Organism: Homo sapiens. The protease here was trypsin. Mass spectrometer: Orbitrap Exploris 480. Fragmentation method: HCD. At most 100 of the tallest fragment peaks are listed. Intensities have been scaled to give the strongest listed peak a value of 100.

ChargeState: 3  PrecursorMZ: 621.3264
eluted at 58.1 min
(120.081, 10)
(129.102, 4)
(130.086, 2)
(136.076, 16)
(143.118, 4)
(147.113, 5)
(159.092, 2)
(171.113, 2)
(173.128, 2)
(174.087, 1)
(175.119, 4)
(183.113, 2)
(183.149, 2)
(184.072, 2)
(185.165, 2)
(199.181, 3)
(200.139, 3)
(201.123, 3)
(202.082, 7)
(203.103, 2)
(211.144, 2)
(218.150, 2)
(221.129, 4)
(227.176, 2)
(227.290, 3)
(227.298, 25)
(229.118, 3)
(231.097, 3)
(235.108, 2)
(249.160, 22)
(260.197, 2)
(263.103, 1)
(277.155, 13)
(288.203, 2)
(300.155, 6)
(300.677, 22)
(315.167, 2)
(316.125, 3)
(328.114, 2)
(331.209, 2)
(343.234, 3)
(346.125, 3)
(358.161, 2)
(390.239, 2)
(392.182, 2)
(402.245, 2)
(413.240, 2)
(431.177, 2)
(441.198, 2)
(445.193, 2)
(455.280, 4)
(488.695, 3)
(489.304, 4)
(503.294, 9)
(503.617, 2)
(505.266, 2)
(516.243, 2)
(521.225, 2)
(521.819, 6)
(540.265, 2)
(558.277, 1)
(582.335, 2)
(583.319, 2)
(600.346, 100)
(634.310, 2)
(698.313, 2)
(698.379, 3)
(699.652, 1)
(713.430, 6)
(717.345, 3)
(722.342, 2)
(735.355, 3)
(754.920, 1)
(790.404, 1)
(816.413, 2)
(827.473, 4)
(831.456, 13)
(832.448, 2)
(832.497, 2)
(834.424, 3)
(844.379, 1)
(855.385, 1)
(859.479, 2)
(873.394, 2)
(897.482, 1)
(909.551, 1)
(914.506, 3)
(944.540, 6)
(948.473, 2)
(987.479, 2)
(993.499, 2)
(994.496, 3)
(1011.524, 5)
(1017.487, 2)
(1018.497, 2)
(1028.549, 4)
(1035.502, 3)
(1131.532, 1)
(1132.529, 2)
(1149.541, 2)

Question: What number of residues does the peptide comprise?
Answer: Number of residues: 16.

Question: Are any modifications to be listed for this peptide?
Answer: No, nothing to report.

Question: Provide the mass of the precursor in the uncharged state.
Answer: 1860.957 Da, found by subtracting 1.00728 from the m/z and multiplying the difference by 3.

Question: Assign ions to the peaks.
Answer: 175.119 (y1), 288.203 (y2), 402.245 (y3), 503.294 (y4), 600.346 (y5), 300.677 (y5²⁺), 713.430 (y6), 827.473 (y7), 914.506 (y8), 1028.549 (y9), 277.155 (b2), 390.239 (b3), 505.266 (b4), 634.310 (b5), 735.355 (b6), 834.424 (b7), 948.473 (b8), 1035.502 (b9), 1149.541 (b10), 582.335 (y5-H2O), 583.319 (y5-NH3), 897.482 (y8-NH3), 1011.524 (y9-NH3), 717.345 (b6-H2O), 816.413 (b7-H2O), 1017.487 (b9-H2O), 1131.532 (b10-H2O), 249.160 (a2), 173.128 (int. TV-CO), 174.087 (int. NS-CO), 183.113 (int. TV-H2O), 183.149 (int. IP-CO), 184.072 (int. NS-H2O), 201.123 (int. TV), 202.082 (int. NS), 203.103 (int. ET-CO), 211.144 (int. IP), 229.118 (int. ID), 231.097 (int. ET), 315.167 (int. TVN), 316.125 (int. NSN), 328.114 (int. DET-H2O), 346.125 (int. DET), 358.161 (int. IDE), 392.182 (int. YID), 445.193 (int. DETV), 521.225 (int. YIDE), 136.076 (Imm-Y), 1018.497 (b9-H2O+i)

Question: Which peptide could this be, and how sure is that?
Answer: LYIDETVNSNIPTNLR
Confidence: 99%

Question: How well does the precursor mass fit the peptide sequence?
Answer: m/z (calc) = 621.3267; error = -0.4 ppm.

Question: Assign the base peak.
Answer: The signal at m/z 600.346 is annotated y5: the last 5 residues (PTNLR), charge 1+.